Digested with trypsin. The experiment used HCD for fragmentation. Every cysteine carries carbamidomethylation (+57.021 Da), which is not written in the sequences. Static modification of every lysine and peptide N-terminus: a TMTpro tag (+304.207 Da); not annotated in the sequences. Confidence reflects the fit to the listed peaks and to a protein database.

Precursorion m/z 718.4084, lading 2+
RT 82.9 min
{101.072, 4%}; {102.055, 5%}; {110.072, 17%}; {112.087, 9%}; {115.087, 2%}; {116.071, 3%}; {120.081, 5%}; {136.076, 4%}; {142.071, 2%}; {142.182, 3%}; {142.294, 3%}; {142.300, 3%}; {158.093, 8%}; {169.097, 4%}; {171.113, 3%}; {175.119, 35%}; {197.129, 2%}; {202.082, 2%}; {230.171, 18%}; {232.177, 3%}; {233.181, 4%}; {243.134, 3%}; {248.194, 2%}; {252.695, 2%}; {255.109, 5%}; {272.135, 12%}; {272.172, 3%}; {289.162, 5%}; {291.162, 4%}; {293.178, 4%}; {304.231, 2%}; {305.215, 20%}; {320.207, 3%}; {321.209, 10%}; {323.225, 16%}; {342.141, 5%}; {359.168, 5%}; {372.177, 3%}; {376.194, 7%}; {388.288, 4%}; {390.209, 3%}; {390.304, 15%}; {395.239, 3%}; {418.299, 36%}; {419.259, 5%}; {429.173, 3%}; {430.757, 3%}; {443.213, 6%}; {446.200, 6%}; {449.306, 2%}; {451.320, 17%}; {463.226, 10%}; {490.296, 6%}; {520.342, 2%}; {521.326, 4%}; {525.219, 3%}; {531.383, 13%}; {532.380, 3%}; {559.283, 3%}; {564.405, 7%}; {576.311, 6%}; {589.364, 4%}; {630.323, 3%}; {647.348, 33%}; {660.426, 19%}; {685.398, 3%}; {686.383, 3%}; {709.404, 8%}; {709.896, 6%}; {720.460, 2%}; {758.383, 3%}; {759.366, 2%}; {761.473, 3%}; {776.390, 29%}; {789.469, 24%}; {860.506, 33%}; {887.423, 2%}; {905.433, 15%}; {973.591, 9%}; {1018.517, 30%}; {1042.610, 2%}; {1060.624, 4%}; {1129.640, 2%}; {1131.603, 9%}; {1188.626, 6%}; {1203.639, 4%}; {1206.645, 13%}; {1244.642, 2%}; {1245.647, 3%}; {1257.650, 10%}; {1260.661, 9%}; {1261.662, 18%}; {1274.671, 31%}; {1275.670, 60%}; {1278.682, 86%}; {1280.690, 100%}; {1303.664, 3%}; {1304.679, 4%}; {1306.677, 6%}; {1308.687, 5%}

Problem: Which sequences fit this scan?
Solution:
1. LLEEALSSNR (confidence 0.99)

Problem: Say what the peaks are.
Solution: 102.055 = imm. E, 112.087 = imm. R-NH3, 158.093 = y1-NH3, 175.119 = y1, 272.135 = y2-NH3, 289.162 = y2, 305.215 = whole tag, 359.168 = y3-NH3, 372.177 = internal-LEE, 376.194 = y3, 390.304 = a1, 418.299 = b1, 443.213 = internal-LEEA, 446.200 = y4-NH3, 463.226 = y4, 531.383 = b2, 559.283 = y5-NH3, 576.311 = y5, 630.323 = y6-NH3, 647.348 = y6, 660.426 = b3, 709.404 = prec-H2O^2+, 709.896 = prec-NH3^2+, 758.383 = y7-H2O, 759.366 = y7-NH3, 761.473 = a4, 776.390 = y7, 789.469 = b4, 860.506 = b5, 887.423 = y8-H2O, 905.433 = y8, 973.591 = b6, 1018.517 = y9, 1042.610 = b7-H2O, 1060.624 = b7, 1129.640 = b8-H2O

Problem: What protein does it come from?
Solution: ATP-dependent DNA helicase Q5 (RECQL5, O94762, Homo sapiens), residues 556 to 565.